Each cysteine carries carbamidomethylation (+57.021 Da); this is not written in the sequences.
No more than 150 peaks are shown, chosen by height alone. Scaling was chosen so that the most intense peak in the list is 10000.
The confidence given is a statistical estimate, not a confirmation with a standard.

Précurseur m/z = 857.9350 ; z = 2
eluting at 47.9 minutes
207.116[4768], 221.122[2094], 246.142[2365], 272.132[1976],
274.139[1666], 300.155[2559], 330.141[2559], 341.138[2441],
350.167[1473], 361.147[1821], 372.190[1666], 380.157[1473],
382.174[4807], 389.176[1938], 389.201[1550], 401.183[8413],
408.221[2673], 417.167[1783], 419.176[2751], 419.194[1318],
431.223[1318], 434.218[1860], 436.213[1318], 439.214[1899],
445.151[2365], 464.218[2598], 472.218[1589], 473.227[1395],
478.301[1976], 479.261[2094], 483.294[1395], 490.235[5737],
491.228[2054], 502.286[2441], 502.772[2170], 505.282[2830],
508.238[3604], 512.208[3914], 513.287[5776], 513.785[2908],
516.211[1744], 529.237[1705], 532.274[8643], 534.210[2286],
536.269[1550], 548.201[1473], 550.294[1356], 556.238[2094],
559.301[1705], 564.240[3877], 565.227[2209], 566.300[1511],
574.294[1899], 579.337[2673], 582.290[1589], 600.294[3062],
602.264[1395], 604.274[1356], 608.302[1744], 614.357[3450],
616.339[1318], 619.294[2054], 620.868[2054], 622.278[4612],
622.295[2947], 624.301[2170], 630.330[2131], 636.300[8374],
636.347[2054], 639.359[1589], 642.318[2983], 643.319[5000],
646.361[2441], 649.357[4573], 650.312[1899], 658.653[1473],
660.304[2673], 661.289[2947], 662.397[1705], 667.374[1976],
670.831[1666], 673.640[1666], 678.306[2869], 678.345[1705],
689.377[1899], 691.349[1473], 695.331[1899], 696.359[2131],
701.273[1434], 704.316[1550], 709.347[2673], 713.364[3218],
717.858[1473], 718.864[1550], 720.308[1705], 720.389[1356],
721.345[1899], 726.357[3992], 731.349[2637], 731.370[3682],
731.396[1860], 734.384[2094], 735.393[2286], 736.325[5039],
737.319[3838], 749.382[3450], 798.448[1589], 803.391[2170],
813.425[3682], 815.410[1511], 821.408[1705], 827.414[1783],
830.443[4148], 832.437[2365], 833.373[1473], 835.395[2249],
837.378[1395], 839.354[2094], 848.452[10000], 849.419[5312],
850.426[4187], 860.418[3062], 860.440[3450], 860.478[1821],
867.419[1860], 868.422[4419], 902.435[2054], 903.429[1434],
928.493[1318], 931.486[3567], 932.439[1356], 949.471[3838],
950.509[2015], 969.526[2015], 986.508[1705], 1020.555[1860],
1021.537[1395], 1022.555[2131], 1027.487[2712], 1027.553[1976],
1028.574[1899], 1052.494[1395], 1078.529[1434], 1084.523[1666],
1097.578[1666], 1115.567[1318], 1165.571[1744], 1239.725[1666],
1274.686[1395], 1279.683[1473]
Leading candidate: AYTTAQLVTAYTNANL 90%
Modifications: none
Theoretical neutral mass: 1713.8574 Da
Precursor error: -1.1 ppm
Protein match: S-layer protein (rsaA, P35828)
Protein's organism: Caulobacter vibrioides
Cleavage: one end was not made by the enzyme
What each peak is: 207.12 a2, 246.14 y2, 274.14 int. TTA, 300.16 y3-17, 419.19 b4-18, 431.22 y4, 490.24 b5-18, 508.24 b5, 532.27 y5, 608.30 a6, 636.30 b6, 678.31 y6-17, 695.33 y6, 731.37 b7-18, 749.38 b7, 830.44 b8-18, 848.45 b8, 849.42 p-17^2, 867.42 y8, 931.49 b9-18, 949.47 y9-17, 1165.57 b11-18

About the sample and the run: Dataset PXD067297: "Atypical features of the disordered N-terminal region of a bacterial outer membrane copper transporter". Species of origin: Caulobacter vibrioides NA1000. Sample details: strain: NA1000; medium: PYE. Peptides were generated by digestion with trypsin. Data were collected on timsTOF Pro.